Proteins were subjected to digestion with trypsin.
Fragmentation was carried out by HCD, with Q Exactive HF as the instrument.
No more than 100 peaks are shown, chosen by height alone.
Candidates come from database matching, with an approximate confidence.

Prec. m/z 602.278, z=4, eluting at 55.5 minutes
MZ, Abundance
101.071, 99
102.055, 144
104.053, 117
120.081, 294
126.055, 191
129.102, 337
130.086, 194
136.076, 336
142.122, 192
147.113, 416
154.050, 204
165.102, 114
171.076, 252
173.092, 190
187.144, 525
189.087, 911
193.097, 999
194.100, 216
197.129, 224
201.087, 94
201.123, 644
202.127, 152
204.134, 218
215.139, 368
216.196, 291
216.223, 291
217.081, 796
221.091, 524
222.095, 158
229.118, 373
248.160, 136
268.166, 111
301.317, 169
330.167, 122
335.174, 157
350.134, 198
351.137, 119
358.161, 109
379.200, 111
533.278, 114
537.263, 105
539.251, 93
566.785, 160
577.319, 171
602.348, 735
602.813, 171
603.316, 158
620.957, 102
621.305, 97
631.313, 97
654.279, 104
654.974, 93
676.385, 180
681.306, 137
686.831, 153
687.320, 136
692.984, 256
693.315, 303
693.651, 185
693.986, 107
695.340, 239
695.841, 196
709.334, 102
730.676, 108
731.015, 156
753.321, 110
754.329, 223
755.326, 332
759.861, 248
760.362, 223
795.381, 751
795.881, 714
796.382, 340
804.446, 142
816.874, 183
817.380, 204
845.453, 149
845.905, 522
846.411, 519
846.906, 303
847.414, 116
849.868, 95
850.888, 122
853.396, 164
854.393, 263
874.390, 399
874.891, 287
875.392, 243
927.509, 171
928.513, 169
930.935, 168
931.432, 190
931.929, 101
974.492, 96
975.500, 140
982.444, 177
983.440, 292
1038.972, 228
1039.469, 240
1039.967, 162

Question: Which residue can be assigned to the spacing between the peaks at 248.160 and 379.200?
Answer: The separation is 131.040, consistent with methionine (M) at residue mass 131.040.

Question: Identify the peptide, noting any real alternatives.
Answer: SELDTIDSQHRMQEDIEMTK - almost certain

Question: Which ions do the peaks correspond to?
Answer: 189.087 is a2 | 217.081 is b2 | 147.113 is y1 | 874.390 is y14²⁺ | 129.102 is y1-H2O | 693.315 is y17³⁺ M+1 | 874.891 is y14²⁺ M+1 | 692.984 is y17³⁺ | 875.392 is y14²⁺ M+2 | 1039.469 is y17²⁺ M+1 | 1038.972 is y17²⁺ | 817.380 is y13²⁺ M+1 | 130.086 is y1-NH3 | 931.432 is y15²⁺ M+1 | 693.651 is y17³⁺ M+2 | 816.874 is y13²⁺ | 930.935 is y15²⁺ | 1039.967 is y17²⁺ M+2 | 731.015 is y18³⁺ M+1 | 102.055 is immonium E | 248.160 is y2 | 330.167 is b3 | 104.053 is immonium M | 379.200 is y3 | 358.161 is int. ELD | 730.676 is y18³⁺ | 693.986 is y17³⁺ M+3 | 709.334 is y11²⁺ | 620.957 is y15³⁺ | 931.929 is y15²⁺ M+2 | 101.071 is immonium Q

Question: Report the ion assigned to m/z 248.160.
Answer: m/z: 248.160 | Ion: y2 | Description: the last 2 residues (TK), charge 1+

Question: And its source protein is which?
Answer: Excitatory amino acid transporter 2 (Slc1a2, P43006), residues 498 to 517 (shared; other genes: 2).

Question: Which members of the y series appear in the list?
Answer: y1, y2, y3, y11, y13, y14, y15, y17 and y18.